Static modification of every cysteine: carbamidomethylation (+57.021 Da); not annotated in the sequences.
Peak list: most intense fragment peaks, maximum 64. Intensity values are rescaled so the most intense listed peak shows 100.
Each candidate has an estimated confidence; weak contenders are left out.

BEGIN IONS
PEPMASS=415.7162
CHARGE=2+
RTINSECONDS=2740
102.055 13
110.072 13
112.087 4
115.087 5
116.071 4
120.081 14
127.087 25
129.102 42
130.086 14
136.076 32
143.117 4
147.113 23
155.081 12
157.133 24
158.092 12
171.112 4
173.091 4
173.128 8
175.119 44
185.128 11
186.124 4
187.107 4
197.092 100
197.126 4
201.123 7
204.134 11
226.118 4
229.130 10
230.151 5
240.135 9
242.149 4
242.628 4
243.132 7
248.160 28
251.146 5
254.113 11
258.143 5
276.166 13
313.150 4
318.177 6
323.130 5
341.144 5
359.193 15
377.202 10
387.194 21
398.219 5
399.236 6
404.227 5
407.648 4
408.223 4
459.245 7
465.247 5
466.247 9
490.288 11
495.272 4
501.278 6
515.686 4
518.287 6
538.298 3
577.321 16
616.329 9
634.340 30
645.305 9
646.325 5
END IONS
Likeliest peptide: VN[Ammonia-loss]GSLETK
Assignment confidence: 75%
Neutral mass: 829.418 Da
Explained peaks:
- 147.113: y1
- 248.160: y2
- 377.202: y3
- 490.288: y4
- 577.321: y5
- 634.340: y6
- 197.092: b2
- 254.113: b3
- 341.144: b4
- 129.102: y1-H2O
- 130.086: y1-NH3
- 230.151: y2-H2O
- 359.193: y3-H2O
- 616.329: y6-H2O
- 226.118: a3
- 313.150: a4
- 240.135: int GSL-H2O
- 258.143: int GSL
- 102.055: E immonium

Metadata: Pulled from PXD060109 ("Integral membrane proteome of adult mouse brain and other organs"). The sample originates from Mus musculus. Enzymatic digestion was performed using trypsin.